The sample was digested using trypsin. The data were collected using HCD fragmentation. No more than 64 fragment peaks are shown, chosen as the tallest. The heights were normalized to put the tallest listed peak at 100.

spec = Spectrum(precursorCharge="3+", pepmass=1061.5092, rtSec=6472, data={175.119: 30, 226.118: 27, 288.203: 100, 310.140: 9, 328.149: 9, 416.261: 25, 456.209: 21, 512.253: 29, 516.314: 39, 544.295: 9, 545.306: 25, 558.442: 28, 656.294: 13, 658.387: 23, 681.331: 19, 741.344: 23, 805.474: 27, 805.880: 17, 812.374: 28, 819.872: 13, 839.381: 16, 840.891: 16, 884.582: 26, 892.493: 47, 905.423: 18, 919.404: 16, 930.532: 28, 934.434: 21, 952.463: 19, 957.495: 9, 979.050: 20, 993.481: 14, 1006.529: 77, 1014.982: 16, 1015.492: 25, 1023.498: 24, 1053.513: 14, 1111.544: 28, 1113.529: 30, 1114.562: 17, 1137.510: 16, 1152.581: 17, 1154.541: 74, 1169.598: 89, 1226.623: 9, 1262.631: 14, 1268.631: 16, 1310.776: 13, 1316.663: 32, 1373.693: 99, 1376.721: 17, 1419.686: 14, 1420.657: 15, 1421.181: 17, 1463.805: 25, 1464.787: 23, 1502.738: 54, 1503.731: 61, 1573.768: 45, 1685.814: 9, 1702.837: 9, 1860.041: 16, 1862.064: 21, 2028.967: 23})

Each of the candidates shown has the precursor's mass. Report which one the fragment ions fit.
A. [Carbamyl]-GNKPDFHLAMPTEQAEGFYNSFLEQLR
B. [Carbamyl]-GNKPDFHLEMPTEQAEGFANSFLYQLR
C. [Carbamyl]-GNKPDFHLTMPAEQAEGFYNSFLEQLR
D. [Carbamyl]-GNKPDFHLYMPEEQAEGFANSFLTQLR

A fits best.

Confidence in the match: 99%
Fragment assignments: y_1 (175.119), y_2 (288.203), y_3 (416.261), y_4 (545.306), y_5 (658.387), y_7 (892.493), y_8 (1006.529), y_9 (1169.598), y_10 (1316.663), y_11 (1373.693), y_12 (1502.738), y_13 (1573.768), y_17 (2028.967), y_17^2 (1014.982), y_24^2 (1420.657), b_7 (839.381), b_8 (952.463), b_9 (1023.498), b_9^2 (512.253), b_10 (1154.541), b_13^2 (741.344), b_15^2 (840.891), b_16^2 (905.423), y_9-NH3 (1152.581), b_10-NH3 (1137.510), internal-PTE-H2O (310.140), internal-PTE (328.149), internal-PTEQ (456.209), internal-PDFHLA (681.331), y_17^2 isotope (1015.492), y_12 isotope (1503.731)